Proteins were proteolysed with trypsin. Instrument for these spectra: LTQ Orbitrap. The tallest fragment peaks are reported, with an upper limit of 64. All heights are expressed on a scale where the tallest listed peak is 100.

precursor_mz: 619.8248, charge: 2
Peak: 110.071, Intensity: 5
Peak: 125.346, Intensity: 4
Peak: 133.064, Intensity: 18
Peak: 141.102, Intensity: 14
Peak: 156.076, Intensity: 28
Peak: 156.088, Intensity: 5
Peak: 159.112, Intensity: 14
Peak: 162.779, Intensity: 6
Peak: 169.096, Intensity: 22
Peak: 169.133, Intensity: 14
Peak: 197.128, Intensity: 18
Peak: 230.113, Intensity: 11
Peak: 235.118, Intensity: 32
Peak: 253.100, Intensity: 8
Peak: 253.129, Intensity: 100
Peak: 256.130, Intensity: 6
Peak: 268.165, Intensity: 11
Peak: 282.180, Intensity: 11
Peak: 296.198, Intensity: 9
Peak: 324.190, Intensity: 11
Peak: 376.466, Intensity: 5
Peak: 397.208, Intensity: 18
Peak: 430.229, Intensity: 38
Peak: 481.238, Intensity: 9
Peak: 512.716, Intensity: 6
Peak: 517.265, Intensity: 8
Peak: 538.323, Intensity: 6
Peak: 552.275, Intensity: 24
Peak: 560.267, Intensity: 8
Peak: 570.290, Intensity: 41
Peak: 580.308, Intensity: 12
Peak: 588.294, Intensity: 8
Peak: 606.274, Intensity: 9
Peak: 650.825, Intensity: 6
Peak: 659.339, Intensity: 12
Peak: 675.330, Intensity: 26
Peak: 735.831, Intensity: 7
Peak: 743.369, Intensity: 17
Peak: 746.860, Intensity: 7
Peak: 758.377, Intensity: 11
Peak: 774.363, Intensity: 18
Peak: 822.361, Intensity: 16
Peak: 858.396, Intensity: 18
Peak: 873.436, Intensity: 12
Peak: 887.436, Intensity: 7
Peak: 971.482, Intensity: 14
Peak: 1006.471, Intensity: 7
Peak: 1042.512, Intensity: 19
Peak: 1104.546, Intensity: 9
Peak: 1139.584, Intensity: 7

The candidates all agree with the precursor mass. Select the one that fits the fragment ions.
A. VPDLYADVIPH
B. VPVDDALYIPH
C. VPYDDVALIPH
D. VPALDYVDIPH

D, i.e. VPALDYVDIPH. Match counts for b and y ions: 11 for A, 8 for B, 7 for C and 13 for D.

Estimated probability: 0.99
Interpreted peaks: y1 at 156.076 | y2 at 253.129 | y4 at 481.238 | y5 at 580.308 | y6 at 743.369 | y7 at 858.396 | y8 at 971.482 | y9 at 1042.512 | y10^2 at 570.290 | b2 at 197.128 | b3 at 268.165 | b6 at 659.339 | b8 at 873.436 | y2-H2O at 235.118 | a2 at 169.133 | int(PA-CO) at 141.102 | int(PA) at 169.096 | int(PAL) at 282.180 | int(PALD) at 397.208 | int(PALDY) at 560.267 | imm(H) at 110.071